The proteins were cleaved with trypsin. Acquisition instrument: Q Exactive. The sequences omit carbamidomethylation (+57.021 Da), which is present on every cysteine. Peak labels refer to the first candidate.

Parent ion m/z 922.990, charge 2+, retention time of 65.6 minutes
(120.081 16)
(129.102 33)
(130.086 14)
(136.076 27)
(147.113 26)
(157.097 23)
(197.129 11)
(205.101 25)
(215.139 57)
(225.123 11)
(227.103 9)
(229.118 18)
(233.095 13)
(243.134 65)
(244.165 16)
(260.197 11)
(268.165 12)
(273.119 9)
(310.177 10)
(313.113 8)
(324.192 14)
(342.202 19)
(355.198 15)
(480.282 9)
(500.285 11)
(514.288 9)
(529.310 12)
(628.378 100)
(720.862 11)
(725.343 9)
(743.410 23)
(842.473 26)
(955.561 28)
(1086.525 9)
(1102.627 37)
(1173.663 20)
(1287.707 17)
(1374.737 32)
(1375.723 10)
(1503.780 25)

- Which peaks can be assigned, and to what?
  147.113 = y_1, 244.165 = y_2, 529.310 = y_4, 628.378 = y_5, 743.410 = y_6, 842.473 = y_7, 955.561 = y_8, 1102.627 = y_9, 1173.663 = y_10, 1287.707 = y_11, 1374.737 = y_12, 1503.780 = y_13, 243.134 = b_2, 342.202 = b_3, 129.102 = y_1-H2O, 130.086 = y_1-NH3, 355.198 = y_3-H2O, 225.123 = b_2-H2O, 324.192 = b_3-H2O, 725.343 = b_7-H2O, 215.139 = a_2, 227.103 = int EP, 229.118 = int VE, 273.119 = int SNA, 120.081 = immonium F

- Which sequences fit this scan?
  ELVESNAFIVDVREPK
ID confidence: 99%